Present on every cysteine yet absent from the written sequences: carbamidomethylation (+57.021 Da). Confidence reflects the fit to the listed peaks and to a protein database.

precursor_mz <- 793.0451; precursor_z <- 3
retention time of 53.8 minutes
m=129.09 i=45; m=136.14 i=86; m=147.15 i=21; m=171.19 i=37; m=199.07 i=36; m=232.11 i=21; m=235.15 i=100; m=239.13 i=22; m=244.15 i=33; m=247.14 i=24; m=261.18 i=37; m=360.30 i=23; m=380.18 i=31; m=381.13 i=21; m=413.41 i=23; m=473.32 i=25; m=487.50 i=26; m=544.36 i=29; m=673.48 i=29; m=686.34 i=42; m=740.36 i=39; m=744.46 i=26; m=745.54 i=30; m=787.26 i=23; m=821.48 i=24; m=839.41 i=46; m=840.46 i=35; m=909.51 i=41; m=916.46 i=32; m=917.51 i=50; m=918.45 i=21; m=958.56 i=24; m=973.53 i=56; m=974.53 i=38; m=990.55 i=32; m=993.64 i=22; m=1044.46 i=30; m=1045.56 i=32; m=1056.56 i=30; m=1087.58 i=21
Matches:
- HPYGGDLVYTAFSGSHQDAINK (0.90)
Modified residues: none
Matched intensity: 48%
Cleavages seen: 9 of 21
From protein: 2-isopropylmalate synthase (leuA, I7GGA0)
Taxon: Mycolicibacterium smegmatis
Measured neutral mass: 2376.113 Da
Residues the ladder does not order: H1-P2, G4-L7, Y9-F12, S13-S15, H16-Q17, D18-I20
Fragment annotation:
m=129.09 i=45 y1-H2O; m=136.14 i=86 imm(Y); m=147.15 i=21 y1; m=171.19 i=37 ?; m=199.07 i=36 ?; m=232.11 i=21 ?; m=235.15 i=100 b2; m=239.13 i=22 ?; m=244.15 i=33 y2-NH3; m=247.14 i=24 ?; m=261.18 i=37 y2; m=360.30 i=23 ?; m=380.18 i=31 b3-H2O; m=381.13 i=21 ?; m=413.41 i=23 y7++; m=473.32 i=25 ?; m=487.50 i=26 ?; m=544.36 i=29 ?; m=673.48 i=29 ?; m=686.34 i=42 ?; m=740.36 i=39 b7; m=744.46 i=26 b21+++; m=745.54 i=30 ?; m=787.26 i=23 precursor-H2O+++; m=821.48 i=24 b8-H2O; m=839.41 i=46 b8; m=840.46 i=35 ?; m=909.51 i=41 b17++; m=916.46 i=32 ?; m=917.51 i=50 ?; m=918.45 i=21 ?; m=958.56 i=24 ?; m=973.53 i=56 ?; m=974.53 i=38 ?; m=990.55 i=32 y19++; m=993.64 i=22 b19-H2O++; m=1044.46 i=30 ?; m=1045.56 i=32 ?; m=1056.56 i=30 y10; m=1087.58 i=21 ?

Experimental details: The origin of the sample is Mycolicibacterium smegmatis. Conditions of this sample: material: whole cells; medium: Middlebrook 7H9; time: mid-exponential phase (OD600 0.8); genotype: wild type. Proteins were subjected to digestion with trypsin. MS instrument: Orbitrap Fusion. Fragment masses are of low resolution, good to about 0.5 m/z.